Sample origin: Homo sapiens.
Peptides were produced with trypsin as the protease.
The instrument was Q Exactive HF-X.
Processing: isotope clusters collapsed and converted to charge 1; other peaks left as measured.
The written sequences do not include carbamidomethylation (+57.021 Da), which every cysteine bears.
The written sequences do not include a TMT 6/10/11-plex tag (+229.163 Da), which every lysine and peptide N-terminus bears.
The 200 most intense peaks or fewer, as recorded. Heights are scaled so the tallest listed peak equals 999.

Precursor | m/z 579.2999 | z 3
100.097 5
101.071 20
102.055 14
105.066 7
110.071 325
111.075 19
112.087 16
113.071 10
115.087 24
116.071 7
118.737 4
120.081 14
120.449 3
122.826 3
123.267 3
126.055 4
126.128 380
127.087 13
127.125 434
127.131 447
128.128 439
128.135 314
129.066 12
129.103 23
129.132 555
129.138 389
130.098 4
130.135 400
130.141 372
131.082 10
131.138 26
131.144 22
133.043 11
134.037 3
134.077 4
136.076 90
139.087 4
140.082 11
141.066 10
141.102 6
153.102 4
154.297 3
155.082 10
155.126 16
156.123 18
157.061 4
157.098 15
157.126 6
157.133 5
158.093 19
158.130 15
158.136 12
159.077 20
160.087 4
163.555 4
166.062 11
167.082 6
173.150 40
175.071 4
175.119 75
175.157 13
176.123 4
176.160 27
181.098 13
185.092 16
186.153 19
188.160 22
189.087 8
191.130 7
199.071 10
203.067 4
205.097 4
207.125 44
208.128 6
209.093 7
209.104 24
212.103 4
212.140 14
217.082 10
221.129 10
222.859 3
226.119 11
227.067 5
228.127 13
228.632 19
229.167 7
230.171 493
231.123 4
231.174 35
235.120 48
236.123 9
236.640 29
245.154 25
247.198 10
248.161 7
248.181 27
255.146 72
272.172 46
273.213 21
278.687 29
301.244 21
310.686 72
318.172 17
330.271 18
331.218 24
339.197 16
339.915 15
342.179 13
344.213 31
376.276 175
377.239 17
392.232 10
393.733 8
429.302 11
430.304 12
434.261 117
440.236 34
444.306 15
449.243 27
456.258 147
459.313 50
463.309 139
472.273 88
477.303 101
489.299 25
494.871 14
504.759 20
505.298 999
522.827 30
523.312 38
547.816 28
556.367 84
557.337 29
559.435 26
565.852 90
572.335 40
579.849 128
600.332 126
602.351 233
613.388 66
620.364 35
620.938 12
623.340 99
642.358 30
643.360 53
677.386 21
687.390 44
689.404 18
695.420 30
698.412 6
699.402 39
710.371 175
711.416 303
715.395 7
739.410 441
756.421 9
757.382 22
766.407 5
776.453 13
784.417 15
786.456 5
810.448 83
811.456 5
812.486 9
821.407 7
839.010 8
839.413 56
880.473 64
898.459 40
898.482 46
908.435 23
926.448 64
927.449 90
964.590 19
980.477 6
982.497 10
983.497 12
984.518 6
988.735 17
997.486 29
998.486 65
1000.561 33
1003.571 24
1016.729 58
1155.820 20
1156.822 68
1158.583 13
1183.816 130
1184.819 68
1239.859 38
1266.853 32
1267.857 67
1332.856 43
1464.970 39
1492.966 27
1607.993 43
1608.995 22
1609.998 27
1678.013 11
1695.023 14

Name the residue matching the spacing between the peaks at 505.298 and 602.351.
The step is 97.053; proline (P) has residue mass 97.053 and matches it.

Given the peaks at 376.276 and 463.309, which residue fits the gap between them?
The distance between the peaks is 87.033, which fits the residue mass of serine (S), 87.032.

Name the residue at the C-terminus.
It is lysine (K).

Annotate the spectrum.
b3 505.298
reporter 129.132
intact tag 230.171
reporter 127.131
b5 739.410
reporter 128.128
reporter 127.125
reporter 130.135
reporter 129.138
reporter 126.128
reporter 130.141
immonium H 110.071
reporter 128.135
a5 711.416
b4 602.351
y4 710.371
y1 376.276
y2 463.309
b2 434.261
a3 477.303
y3 623.340
b6 810.448
y6 926.448
y5 839.413
PH internal 235.120
PH-CO internal 207.125
intact tag isotope 231.174
b7-H2O^2+ 440.236
y7 997.486
b7^2+ 449.243
reporter 131.138
HA internal 209.104
y6-H2O 908.435
reporter 131.144
GA-CO internal 101.071
b8-H2O^2+ 504.759
AS internal 159.077
immonium H isotope 111.075
b1 377.239
immonium E 102.055
immonium F 120.081
GA internal 129.066
immonium C(cam) 133.043
GAP internal 226.119
SE-H2O internal 199.071
AS-H2O internal 141.066
SE internal 217.082
AS-CO internal 131.082
PH internal isotope 236.123
SE-CO internal 189.087
y5-H2O 821.407
PH-CO internal isotope 208.128
b6 isotope 811.456

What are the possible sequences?
FGAPHASESCSK, 99%

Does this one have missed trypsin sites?
No missed sites.